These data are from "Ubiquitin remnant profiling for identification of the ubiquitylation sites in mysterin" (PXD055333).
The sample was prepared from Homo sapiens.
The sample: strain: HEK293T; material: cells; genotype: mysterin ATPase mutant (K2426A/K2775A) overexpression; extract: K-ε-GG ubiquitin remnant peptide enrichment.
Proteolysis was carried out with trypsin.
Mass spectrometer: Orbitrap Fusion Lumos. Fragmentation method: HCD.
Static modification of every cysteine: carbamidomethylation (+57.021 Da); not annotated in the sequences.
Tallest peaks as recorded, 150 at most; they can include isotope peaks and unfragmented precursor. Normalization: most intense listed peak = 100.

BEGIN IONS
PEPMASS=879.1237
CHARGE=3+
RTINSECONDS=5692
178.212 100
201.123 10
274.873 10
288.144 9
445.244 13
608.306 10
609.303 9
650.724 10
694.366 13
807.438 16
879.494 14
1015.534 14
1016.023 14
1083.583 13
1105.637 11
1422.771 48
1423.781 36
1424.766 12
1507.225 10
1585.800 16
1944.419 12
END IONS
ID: SLNQYPALYYPELYILK[GG]GGYR (0.90)
PTMs: a diglycine remnant of ubiquitin on K17; Elemental formula: C125H183N29O34; Precursor error: +0.4 ppm; Intensity explained: 47%; Cleavages seen: 7 of 20; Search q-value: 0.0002; Protein: M-phase inducer phosphatase 3 (CDC25C, P30307); Observed mass: 2634.349 Da; Order taken from the database: S1-L2, N3-Y5, P6-Y9, P11-L13, Y14-I15, K17-R21
Fragment matches:
201.123  b2
445.244  YPAL internal
608.306  PALYY internal
694.366  y5
807.438  y6
1015.534  y16^2
1083.583  y8
1422.771  y11
1423.781  y11+i
1585.800  y12